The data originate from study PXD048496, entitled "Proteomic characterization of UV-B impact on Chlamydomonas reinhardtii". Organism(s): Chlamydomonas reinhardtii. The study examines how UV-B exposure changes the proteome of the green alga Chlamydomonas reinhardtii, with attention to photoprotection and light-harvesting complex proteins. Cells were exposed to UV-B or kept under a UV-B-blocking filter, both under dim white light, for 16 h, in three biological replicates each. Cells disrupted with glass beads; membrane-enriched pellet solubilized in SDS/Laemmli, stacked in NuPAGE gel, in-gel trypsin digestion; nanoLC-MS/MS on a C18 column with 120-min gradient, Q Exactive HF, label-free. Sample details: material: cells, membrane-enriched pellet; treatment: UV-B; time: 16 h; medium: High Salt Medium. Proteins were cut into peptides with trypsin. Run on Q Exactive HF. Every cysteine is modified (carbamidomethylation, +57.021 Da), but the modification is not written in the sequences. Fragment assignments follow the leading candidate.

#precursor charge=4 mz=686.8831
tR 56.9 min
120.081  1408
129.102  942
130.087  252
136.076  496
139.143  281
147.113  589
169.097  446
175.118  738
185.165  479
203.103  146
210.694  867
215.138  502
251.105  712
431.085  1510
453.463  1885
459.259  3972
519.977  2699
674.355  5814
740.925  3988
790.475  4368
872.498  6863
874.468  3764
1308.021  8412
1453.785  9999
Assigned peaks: 147.113 y1 +K, 459.259 y5, 740.925 y15(2+), 790.475 y16(2+) +V, 874.468 b10, 872.498 b17(2+), 129.102 y1-H2O, 130.087 y1-NH3, 120.081 imm. F, 136.076 imm. Y
Matches:
* LKAAGASGAFQYVIIRPGGLVSEPGTGK (prob. 60%)
Precursor neutral mass: 2743.503 Da